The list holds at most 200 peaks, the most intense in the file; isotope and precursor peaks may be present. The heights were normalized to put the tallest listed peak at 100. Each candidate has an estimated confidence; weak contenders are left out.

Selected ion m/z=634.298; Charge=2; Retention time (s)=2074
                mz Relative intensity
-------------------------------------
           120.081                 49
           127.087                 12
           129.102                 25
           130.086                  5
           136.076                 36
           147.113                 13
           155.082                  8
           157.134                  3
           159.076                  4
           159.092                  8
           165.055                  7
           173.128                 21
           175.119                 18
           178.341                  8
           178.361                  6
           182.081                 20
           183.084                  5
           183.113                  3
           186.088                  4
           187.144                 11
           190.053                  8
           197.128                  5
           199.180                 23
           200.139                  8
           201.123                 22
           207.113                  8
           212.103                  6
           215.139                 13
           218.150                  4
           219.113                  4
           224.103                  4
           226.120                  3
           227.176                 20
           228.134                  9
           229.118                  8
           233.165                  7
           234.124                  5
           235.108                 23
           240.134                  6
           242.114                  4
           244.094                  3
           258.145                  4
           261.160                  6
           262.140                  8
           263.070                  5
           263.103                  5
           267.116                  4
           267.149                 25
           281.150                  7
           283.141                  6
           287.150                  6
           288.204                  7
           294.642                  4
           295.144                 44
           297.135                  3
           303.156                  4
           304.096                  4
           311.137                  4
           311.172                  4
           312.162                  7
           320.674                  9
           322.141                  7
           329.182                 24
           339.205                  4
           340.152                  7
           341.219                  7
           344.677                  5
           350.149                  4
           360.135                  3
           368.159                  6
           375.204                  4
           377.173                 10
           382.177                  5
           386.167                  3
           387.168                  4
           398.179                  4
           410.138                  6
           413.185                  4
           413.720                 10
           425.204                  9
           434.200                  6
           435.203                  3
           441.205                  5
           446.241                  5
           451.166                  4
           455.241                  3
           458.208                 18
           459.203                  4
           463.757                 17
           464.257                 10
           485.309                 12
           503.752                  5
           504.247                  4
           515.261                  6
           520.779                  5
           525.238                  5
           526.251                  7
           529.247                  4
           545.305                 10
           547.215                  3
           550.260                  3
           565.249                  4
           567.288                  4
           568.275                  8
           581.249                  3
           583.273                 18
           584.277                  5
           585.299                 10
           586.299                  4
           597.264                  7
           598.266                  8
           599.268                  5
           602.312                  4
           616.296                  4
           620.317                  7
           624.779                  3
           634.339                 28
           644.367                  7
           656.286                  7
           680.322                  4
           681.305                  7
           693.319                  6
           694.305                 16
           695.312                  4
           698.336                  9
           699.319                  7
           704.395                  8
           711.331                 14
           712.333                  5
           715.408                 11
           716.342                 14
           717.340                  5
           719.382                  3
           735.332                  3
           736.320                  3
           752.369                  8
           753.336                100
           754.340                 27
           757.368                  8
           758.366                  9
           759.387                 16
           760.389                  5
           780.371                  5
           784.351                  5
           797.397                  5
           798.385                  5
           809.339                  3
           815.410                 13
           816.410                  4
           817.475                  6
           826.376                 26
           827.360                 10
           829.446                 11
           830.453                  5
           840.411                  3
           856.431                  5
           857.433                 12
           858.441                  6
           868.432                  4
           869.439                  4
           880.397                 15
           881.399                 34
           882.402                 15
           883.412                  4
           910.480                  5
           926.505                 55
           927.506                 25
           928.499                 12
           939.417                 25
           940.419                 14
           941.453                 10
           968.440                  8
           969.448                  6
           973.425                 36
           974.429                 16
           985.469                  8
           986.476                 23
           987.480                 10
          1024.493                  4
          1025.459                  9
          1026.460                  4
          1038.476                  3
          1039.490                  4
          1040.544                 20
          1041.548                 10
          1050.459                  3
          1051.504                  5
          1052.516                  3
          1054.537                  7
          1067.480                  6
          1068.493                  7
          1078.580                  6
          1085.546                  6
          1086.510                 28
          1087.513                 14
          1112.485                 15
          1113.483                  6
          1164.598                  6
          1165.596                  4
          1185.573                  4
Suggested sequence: SLQWPGTYC[Carbamidomethyl]R [almost certain]
Modifications: carbamidomethylation on C9; Matched intensity: 19%; Backbone bonds with an ion: 5 of 9; Neutral mass: 1266.581 Da
What each peak is: [(753.336, "y(6)"), (136.076, "Y immonium"), (754.340, "y(6) isotope"), (939.417, "y(7)"), (329.182, "b(3)"), (201.123, "b(2)"), (173.128, "a(2)"), (175.119, "y(1)"), (940.419, "y(7) isotope"), (377.173, "y(6)++"), (159.092, "W immonium"), (752.369, "b(7)-H2O"), (322.141, "int. GTY"), (312.162, "b(3)-NH3"), (656.286, "y(5)"), (1068.493, "y(8) isotope"), (1067.480, "y(8)"), (515.261, "b(4)"), (525.238, "y(8)-H2O++"), (311.172, "b(3)-H2O"), (581.249, "y(4)-H2O"), (1050.459, "y(8)-NH3"), (735.332, "y(6)-H2O"), (183.113, "b(2)-H2O"), (736.320, "y(6)-NH3")]

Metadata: The sample was obtained from Arabidopsis thaliana. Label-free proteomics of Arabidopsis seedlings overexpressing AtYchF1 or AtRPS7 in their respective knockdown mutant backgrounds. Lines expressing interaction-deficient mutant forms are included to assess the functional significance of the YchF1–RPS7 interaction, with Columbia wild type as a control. The sample was digested using trypsin. MS/MS on Orbitrap Fusion Lumos, fragmentation by HCD.